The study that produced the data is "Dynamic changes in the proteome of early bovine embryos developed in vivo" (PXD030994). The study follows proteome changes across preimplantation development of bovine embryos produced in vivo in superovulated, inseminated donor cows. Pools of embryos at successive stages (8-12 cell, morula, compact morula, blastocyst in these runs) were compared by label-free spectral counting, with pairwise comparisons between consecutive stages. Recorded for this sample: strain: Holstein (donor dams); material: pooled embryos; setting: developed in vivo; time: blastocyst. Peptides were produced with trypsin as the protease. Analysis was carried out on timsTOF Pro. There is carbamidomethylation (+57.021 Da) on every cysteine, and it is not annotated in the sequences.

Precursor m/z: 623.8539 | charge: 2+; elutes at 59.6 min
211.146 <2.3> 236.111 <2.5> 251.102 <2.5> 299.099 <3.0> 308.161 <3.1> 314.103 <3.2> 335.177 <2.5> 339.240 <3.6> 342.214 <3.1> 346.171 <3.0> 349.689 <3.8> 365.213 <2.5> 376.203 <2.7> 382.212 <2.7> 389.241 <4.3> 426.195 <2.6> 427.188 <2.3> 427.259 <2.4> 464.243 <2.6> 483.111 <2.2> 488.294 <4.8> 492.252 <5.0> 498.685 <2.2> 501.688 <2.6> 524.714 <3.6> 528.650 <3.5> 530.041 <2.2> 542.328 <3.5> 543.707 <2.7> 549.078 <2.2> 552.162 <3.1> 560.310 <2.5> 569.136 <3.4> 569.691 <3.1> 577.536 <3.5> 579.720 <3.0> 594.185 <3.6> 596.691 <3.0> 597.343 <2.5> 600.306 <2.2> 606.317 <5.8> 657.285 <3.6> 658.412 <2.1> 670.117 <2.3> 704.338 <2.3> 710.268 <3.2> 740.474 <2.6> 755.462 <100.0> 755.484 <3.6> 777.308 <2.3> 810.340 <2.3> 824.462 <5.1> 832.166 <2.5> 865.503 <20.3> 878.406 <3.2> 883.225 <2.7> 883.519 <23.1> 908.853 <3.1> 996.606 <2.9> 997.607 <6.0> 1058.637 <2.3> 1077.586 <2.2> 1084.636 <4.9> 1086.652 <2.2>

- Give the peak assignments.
  b2 (251.102) | b3-H2O (346.171) | y3 (389.241) | b4 (492.252) | y10++ (542.328) | y6 (658.412) | y7 (755.462) | y8-H2O (865.503) | y8 (883.519) | y9 (996.606)

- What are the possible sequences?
    YSLQPVAVELK, probability 99%

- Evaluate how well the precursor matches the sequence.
  Using the theoretical m/z of 623.8557, one obtains an error of -2.9 ppm.

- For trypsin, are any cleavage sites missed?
  It has none.

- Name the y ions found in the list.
  y3, y6, y7, y8, y9 and y10.